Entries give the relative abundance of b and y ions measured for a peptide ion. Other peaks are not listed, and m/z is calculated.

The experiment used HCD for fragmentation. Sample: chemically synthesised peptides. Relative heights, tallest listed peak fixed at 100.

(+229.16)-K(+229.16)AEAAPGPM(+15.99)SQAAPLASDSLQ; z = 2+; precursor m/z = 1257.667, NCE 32
(549.251 1) = y5
(587.428 9) = b1
(620.289 2) = y6
(658.465 5) = b2
(707.892 4) = b10++
(771.921 21) = b11++
(787.508 15) = b3
(807.440 41) = b12++
(830.425 31) = y8
(842.958 69) = b13++
(858.545 29) = b4
(891.485 2) = b14++
(929.582 100) = b5
(948.027 14) = b15++
(983.545 8) = b16++
(1026.635 2) = b6
(1027.061 2) = b17++
(1083.656 12) = b7
(1084.575 7) = b18++
(1128.091 5) = b19++
(1184.633 3) = b20++
(1327.744 3) = b9
(1414.776 2) = b10
(1542.835 3) = b11
(1585.753 3) = y16
(1613.872 5) = b12
(1684.909 10) = b13

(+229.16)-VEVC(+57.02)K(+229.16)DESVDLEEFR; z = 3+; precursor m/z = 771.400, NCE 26
(175.119 14) = y1
(322.187 48) = y2
(329.239 10) = b1
(451.230 11) = y3
(458.281 10) = b2
(537.823 6) = b5++
(557.350 4) = b3
(595.336 63) = b6++
(659.857 19) = b7++
(693.357 43) = y5
(703.374 8) = b8++
(752.908 11) = b9++
(798.409 2) = y11++
(808.384 4) = y6
(810.421 100) = b10++
(866.963 10) = b11++
(878.425 7) = y12++
(907.452 3) = y7
(927.959 11) = y13++
(931.484 36) = b12++
(992.480 17) = y14++
(994.484 8) = y8
(996.006 76) = b13++
(1069.540 17) = b14++
(1123.527 20) = y9
(1238.554 2) = y10

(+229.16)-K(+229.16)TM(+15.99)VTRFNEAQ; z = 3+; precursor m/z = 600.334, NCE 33
(147.076 100) = y1
(218.114 30) = y2
(294.218 35) = b1++
(344.742 21) = b2++
(418.259 15) = b3++
(467.793 10) = b4++
(518.317 12) = b5++
(587.428 4) = b1
(596.368 7) = b6++
(669.902 3) = b7++
(726.924 5) = b8++
(764.369 10) = y6
(791.445 54) = b9++
(826.963 33) = b10++
(865.416 8) = y7
(964.485 7) = y8

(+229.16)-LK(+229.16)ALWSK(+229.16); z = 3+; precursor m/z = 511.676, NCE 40
(343.254 50) = b1
(350.760 55) = b2++
(376.276 58) = y1
(386.278 82) = b3++
(442.820 78) = b4++
(463.308 100) = y2
(535.860 26) = b5++
(579.376 14) = b6++
(595.887 34) = y6++
(649.387 95) = y3
(700.512 25) = b2
(762.471 36) = y4
(771.549 21) = b3
(833.508 41) = y5
(884.633 18) = b4
(1070.713 5) = b5
(1157.745 3) = b6
(1190.766 4) = y6

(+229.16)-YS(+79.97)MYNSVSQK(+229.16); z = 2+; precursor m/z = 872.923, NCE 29
(376.276 89) = y1
(393.234 100) = b1
(504.334 33) = y2
(560.232 23) = b2
(591.366 97) = y3
(690.435 28) = y4
(691.272 10) = b3
(777.467 39) = y5
(854.336 23) = b4
(891.510 56) = y6
(968.379 13) = b5
(1054.573 45) = y7
(1185.614 62) = y8

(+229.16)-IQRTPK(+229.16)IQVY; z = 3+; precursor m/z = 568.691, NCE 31
(182.081 56) = y1
(281.150 25) = y2
(314.211 36) = b3++
(343.254 25) = b1
(364.734 8) = b4++
(471.313 17) = b2
(591.890 22) = b6++
(617.379 14) = y8++
(627.414 14) = b3
(648.432 14) = b7++
(681.409 69) = y9++
(712.461 100) = b8++
(728.462 11) = b4
(761.995 25) = b9++
(976.603 50) = y6
(1077.651 22) = y7

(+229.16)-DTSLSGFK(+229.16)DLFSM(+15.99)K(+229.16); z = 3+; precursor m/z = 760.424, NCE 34
(345.197 25) = b1
(376.276 18) = y1
(446.245 7) = b2
(523.311 3) = y2
(533.277 9) = b3
(610.343 6) = y3
(646.361 10) = b4
(647.874 18) = b8++
(671.894 2) = y7++
(705.387 100) = b9++
(745.428 3) = y8++
(757.412 6) = y4
(761.930 25) = b10++
(773.939 3) = y9++
(790.414 4) = b6
(817.455 3) = y10++
(835.464 13) = b11++
(870.496 8) = y5
(873.997 2) = y11++
(878.980 9) = b12++
(917.513 2) = y12++
(952.497 4) = b13++
(968.037 4) = y13++
(985.523 3) = y6

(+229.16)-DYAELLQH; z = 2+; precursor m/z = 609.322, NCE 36
(156.077 55) = y1
(284.135 2) = y2
(345.197 10) = b1
(397.219 1) = y3
(508.260 11) = b2
(579.298 21) = b3
(708.340 100) = b4
(821.424 74) = b5
(934.508 28) = b6
(1062.567 9) = b7

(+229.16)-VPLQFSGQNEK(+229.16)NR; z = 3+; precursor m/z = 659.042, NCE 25
(175.119 4) = y1
(323.714 7) = y3++
(329.239 56) = b1
(445.256 1) = y5++
(509.286 1) = y6++
(537.796 2) = y7++
(539.375 2) = b3
(581.312 2) = y8++
(654.847 2) = y9++
(667.434 4) = b4
(775.418 1) = y11++
(814.502 2) = b5
(823.944 100) = y12++
(901.004 5) = b12++
(1074.585 1) = y7
(1161.617 1) = y8
(1329.700 1) = b10

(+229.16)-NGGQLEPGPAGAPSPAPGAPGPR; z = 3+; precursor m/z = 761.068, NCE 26
(175.119 2) = y1
(272.172 2) = y2
(326.182 11) = y7++
(410.227 16) = y9++
(426.246 7) = y4
(453.743 3) = y10++
(502.270 18) = y11++
(537.788 2) = y12++
(586.315 12) = b4
(650.344 9) = y15++
(651.357 15) = y7
(699.399 14) = b5
(722.394 3) = y8
(727.381 46) = y17++
(819.447 17) = y9
(828.441 100) = b6
(906.479 7) = y10
(982.516 12) = b8
(1003.532 85) = y11
(1074.569 3) = y12
(1131.591 6) = y13
(1207.627 3) = b11
(1278.664 13) = b12

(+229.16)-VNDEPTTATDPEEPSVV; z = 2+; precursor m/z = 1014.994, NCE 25
(217.155 4) = y2
(304.187 3) = y3
(401.239 100) = y4
(443.282 2) = b2
(530.282 6) = y5
(558.308 10) = b3
(687.351 16) = b4
(756.377 24) = y7
(871.404 4) = y8
(885.452 14) = b6
(986.499 13) = b7
(1057.536 18) = b8
(1158.584 15) = b9
(1273.611 98) = b10
(1342.637 3) = y13
(1370.664 4) = b11
(1628.749 46) = b13

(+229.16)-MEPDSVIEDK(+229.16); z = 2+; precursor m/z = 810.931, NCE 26
(361.211 29) = b1
(376.276 96) = y1
(490.253 100) = b2
(491.303 17) = y2
(620.345 16) = y3
(702.333 56) = b4
(733.429 15) = y4
(789.365 8) = b5
(832.498 5) = y5
(888.433 16) = b6
(919.530 50) = y6
(1001.518 13) = b7
(1034.557 4) = y7
(1130.560 10) = b8
(1131.609 83) = y8
(1245.587 50) = b9
(1260.652 17) = y9

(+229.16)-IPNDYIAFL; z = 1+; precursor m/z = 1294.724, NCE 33
(279.170 2) = y2
(343.254 100) = b1
(440.307 3) = b2
(554.350 5) = b3
(669.377 69) = b4
(832.440 34) = b5
(945.524 24) = b6
(952.477 7) = y8
(1016.561 19) = b7
(1163.630 7) = b8

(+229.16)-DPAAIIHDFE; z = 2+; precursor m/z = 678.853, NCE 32
(148.060 2) = y1
(295.129 3) = y2
(345.197 20) = b1
(474.279 20) = b7++
(513.287 5) = b3
(531.793 100) = b8++
(547.215 31) = y4
(584.324 47) = b4
(605.327 15) = b9++
(660.299 8) = y5
(697.408 100) = b5
(773.383 1) = y6
(810.492 89) = b6
(947.551 2) = b7
(1012.510 5) = y9
(1062.578 3) = b8